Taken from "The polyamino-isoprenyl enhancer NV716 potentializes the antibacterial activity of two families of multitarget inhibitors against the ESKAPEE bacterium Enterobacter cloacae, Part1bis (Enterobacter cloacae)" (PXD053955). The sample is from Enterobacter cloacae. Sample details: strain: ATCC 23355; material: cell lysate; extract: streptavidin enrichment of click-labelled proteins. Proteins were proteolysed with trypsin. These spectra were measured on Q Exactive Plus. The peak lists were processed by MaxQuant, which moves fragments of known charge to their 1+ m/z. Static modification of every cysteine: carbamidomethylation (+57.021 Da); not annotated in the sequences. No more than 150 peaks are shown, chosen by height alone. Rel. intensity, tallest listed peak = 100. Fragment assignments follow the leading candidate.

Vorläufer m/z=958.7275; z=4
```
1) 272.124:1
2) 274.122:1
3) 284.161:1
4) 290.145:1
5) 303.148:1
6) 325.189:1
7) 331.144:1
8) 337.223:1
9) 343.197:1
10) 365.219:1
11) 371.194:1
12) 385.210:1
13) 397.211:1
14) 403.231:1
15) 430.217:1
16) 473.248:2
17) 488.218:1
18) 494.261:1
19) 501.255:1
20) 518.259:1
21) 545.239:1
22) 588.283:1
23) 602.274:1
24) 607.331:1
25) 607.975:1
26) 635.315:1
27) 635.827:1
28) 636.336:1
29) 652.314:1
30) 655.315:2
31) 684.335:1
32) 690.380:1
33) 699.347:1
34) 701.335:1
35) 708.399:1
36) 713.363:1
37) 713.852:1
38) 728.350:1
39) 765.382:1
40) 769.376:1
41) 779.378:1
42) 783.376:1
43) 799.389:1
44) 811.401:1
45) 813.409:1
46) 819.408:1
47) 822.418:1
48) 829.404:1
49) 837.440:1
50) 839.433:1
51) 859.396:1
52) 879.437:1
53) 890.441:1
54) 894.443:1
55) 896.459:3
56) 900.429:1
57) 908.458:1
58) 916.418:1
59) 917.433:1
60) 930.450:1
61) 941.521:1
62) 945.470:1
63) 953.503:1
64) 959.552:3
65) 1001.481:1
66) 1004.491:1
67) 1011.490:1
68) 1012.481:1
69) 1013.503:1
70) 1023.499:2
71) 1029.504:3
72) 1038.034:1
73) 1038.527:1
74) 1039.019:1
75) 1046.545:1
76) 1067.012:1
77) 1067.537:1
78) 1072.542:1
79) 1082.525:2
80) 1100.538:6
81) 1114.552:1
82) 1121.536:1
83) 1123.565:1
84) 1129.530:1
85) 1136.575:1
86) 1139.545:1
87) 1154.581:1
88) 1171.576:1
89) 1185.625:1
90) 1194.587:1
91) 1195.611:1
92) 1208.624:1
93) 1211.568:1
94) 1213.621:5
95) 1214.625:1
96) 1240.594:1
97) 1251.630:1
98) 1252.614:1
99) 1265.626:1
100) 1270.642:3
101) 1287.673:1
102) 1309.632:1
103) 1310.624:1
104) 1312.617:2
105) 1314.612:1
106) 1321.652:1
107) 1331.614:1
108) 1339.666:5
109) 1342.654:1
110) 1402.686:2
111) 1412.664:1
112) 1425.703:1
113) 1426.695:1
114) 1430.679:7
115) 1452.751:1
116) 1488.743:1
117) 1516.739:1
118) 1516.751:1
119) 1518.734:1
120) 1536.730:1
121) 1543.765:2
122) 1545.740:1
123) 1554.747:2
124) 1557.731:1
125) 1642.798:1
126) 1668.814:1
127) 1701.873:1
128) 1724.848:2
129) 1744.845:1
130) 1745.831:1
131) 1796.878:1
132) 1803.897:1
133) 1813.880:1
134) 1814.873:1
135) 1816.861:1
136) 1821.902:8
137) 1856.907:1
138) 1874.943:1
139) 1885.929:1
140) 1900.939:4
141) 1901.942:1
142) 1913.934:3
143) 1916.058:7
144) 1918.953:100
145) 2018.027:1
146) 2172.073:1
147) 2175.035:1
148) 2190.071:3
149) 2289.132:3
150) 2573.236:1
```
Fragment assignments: y2 at 290.145, y3 at 403.231, y4 at 518.259, y5 at 655.315, y6 at 783.376, y7 at 896.459, y8 at 1011.490, y9 at 1082.525, y10 at 1211.568, y11 at 1312.617, y12 at 1425.703, y13 at 1554.747, y15 at 1724.848, y16 at 1821.902, y16+++ at 607.975, y17 at 1918.953, y18 at 2018.027, y19++ at 1038.034, y20 at 2190.071, y21 at 2289.132, b8 at 859.396, b9 at 916.418, b10 at 1029.504, b11 at 1100.538, b12 at 1213.621, b13 at 1270.642, b13++ at 635.827, b14 at 1430.679, b15 at 1543.765, b17++ at 879.437, b18 at 1814.873, b19 at 1913.934, y13-H2O at 1536.730, y16-H2O at 1803.897, y17-H2O at 1900.939, y20-H2O at 2172.073, b3-H2O at 284.161, b12-H2O at 1195.611, b14-H2O at 1412.664, b18-H2O at 1796.878, b25-H2O++ at 1251.630, a11 at 1072.542, a12 at 1185.625, a14 at 1402.686, int(VDG) at 272.124, int(CI) at 274.122, int(LGC) at 331.144, int(PPGI) at 365.219, int(VDGV) at 371.194, int(IVDG) at 385.210, int(PGIE) at 397.211, int(CIVD) at 488.218, int(PPGIE) at 494.261, y19++ isotope at 1038.527, b12 isotope at 1214.625, y12 isotope at 1426.695, y17-H2O isotope at 1901.942
Assignment: VTTFGESHGLALGCIVDGVPPGIELTEADLQHDLDR, probability 99%
Mods: only the fixed ones; Theoretical neutral mass: 3830.8785 Da; Cleavages seen: 26 of 35; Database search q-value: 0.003; Observed mass: 3830.881 Da